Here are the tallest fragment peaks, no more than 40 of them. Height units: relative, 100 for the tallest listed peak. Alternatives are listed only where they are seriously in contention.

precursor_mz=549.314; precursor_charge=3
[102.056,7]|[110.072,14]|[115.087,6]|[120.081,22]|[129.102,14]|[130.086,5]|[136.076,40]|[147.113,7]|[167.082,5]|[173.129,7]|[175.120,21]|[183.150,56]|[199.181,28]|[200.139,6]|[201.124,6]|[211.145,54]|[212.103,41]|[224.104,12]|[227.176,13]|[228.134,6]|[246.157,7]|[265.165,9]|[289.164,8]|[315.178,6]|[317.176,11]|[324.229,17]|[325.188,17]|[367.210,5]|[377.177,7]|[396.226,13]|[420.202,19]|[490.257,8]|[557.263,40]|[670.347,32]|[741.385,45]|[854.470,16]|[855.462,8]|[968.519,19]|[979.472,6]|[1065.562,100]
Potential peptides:
  GSPLIIPNLAIHMNR (almost certain, 99%)
Modified residues: none
Share of listed intensity explained: 75%
Cleavages seen: 9 of 14
Source protein: M18 family aminopeptidase (HMPREF9195_01583, A0AA87NQY1)
Order not shown by the fragments: G1-I6
Peak identities:
mz,ion
1065.56,y_9
183.15,internal PL-CO
211.15,internal PL
741.39,y_6
212.10,internal PN
557.26,y_4
670.35,y_5
199.18,internal LI-CO
175.12,y_1
420.20,y_3
968.52,y_8
324.23,internal PLI
325.19,internal IPN
854.47,y_7
110.07,imm H
227.18,internal LI
396.23,internal PNLA
224.10,b_3-H2O
289.16,y_2
228.13,internal NL
200.14,internal NL-CO

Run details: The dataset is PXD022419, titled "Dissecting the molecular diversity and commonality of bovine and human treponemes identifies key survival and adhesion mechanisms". Sample details: material: cell pellet. The sample was digested using trypsin. Spectra from Q Exactive.